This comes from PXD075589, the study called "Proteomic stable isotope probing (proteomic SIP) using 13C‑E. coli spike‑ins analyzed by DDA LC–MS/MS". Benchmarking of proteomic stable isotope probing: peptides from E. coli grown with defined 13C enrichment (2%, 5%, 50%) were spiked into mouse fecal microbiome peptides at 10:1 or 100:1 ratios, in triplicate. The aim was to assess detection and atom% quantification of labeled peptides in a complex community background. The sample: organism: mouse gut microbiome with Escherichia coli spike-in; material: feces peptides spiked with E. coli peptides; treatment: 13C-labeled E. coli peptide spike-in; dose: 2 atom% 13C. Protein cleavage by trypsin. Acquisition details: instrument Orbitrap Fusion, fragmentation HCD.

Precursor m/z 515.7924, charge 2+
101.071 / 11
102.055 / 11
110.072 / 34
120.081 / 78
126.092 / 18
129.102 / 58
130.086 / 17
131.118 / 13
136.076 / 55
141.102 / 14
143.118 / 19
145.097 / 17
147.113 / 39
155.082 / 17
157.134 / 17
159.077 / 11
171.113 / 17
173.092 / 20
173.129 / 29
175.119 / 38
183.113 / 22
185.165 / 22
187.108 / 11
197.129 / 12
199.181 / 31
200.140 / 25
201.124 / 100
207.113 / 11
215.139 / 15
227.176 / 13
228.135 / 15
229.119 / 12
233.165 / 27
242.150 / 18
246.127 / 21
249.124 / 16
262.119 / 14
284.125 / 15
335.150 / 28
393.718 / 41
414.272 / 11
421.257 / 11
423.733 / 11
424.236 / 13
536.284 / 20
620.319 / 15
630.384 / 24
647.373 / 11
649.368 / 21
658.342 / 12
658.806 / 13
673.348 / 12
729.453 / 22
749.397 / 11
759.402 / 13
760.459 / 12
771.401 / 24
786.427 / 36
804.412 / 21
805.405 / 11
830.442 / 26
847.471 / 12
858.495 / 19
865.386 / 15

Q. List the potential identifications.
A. {"ATEVAVEALK": "99%"}

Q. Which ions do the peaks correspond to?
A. 102.06 [immonium E], 129.10 [y1-H2O], 130.09 [y1-NH3], 145.10 [a2], 147.11 [y1], 155.08 [b2-H2O], 173.09 [b2], 284.13 [b3-H2O], 630.38 [y6], 729.45 [y7], 858.50 [y8]

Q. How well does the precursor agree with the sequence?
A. Calculation gives m/z 515.7926, hence an error of -0.4 ppm.

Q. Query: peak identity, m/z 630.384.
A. Ion: y6. m/z: 630.384. Corresponds to the last 6 residues (AVEALK), charge 1+.

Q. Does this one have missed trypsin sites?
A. No site was missed.